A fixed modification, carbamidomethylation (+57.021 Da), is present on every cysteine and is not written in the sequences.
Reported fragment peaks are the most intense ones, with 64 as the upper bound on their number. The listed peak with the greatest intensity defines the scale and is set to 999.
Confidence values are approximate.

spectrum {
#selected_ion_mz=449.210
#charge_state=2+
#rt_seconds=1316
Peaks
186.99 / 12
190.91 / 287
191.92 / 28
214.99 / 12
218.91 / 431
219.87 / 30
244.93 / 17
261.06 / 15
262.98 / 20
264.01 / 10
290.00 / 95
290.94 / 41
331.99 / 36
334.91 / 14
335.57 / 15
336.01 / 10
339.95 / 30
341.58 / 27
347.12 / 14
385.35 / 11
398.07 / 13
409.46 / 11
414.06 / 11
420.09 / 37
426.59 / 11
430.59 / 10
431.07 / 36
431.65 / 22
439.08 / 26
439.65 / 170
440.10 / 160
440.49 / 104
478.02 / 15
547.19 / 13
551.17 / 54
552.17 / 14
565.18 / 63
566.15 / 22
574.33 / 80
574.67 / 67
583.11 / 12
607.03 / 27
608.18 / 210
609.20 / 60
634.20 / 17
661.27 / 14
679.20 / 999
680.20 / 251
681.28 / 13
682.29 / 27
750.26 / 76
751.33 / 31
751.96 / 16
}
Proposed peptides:
1) FAAGMEGSK: 0.99
PTMs: none
Formula: C38H60N10O13S
Theoretical neutral mass: 896.4062 Da
Explained intensity: 70%
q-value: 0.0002
Protein: UPF0173 metal-dependent hydrolase HLI17_11110 (HLI17_11110, A0A7Y2W5M2)
Order not fixed by the main ion series: G7-K9
What each peak is:
ion	m/z
y4	420.09
y5	551.17
y6	608.18
y7	679.20
y8	750.26
b2	218.91
b3	290.00
b6	607.03
a2	190.91
p-H2O++	440.10
y5 isotope	552.17
y6 isotope	609.20
y7 isotope	680.20

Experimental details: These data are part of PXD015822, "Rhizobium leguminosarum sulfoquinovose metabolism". Organism of origin: Rhizobium cf. leguminosarum. The proteins were cleaved with trypsin. MS instrument: LTQ Orbitrap Elite | fragmentation: CID. Fragment m/z values are accurate only to about 0.5.